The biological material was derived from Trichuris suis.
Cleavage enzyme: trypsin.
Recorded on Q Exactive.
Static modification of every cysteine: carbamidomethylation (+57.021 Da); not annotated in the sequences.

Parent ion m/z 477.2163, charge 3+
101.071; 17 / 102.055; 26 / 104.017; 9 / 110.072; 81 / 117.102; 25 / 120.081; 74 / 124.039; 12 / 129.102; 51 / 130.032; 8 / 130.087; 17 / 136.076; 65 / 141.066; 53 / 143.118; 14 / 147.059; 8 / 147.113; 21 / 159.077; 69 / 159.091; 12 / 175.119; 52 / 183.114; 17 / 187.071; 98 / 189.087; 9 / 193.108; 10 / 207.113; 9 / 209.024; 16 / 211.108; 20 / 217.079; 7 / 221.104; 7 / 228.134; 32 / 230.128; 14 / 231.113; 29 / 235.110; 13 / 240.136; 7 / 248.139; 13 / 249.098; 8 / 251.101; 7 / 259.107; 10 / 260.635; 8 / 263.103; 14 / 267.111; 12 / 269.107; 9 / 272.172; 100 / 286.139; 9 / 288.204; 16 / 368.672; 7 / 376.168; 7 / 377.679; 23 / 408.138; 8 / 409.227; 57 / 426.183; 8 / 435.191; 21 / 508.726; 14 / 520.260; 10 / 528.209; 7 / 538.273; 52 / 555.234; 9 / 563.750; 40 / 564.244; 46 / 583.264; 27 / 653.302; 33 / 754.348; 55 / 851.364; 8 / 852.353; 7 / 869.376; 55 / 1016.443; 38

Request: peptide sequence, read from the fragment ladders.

Given a precursor m/z of 477.2163 and a charge of 3+, the neutral mass equals 1428.627 Da.

y series, C-terminal residue first, counted from water plus a proton (19.018):
y1 175.119: +156.101 = R
y2 272.172: +97.053 = P
y3 409.227: +137.055 = H
y4 538.273: +129.046 = E
y5 653.302: +115.029 = D
y6 754.348: +101.046 = T
y7 869.376: +115.028 = D
y8 1016.443: +147.067 = F
Mass difference, last y ion to MH+: 413.19 = a gap, left open

Reading from the N-terminal end, the b series starts at a proton (1.007):
b? 187.071: +186.064 = a gap that fits W, or A + D, or E + G (order open)
b? 286.139: +99.068 = V

The complement of y 1016.443 lies 128.06 from b 286.139: Q

That gives <gap 186.064>VQFDTDEHPR; these steps do not settle the rest.

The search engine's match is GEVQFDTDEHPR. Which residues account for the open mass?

Gap 186.064 -> GE (186.064)
Its calculated mass is 1428.627 Da, and the precursor gives 1428.627.

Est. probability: 99%
Matched peaks: immonium Q at 101.071, immonium E at 102.055, immonium H at 110.072, immonium F at 120.081, a2 at 159.077, y1 at 175.119, b2 at 187.071, int VQ at 228.134, int FD-CO at 235.110, int EH-H2O at 249.098, y4-H2O²⁺ at 260.635, int FD at 263.103, int EH at 267.111, y2 at 272.172, b3 at 286.139, y6-H2O²⁺ at 368.672, y6²⁺ at 377.679, y3 at 409.227, y7-H2O²⁺ at 426.183, y7²⁺ at 435.191, y8²⁺ at 508.726, y4-H2O at 520.260, y4 at 538.273, y9-H2O²⁺ at 563.750, y9-NH3²⁺ at 564.244, y5 at 653.302, y6 at 754.348, y7-H2O at 851.364, y7-NH3 at 852.353, y7 at 869.376, y8 at 1016.443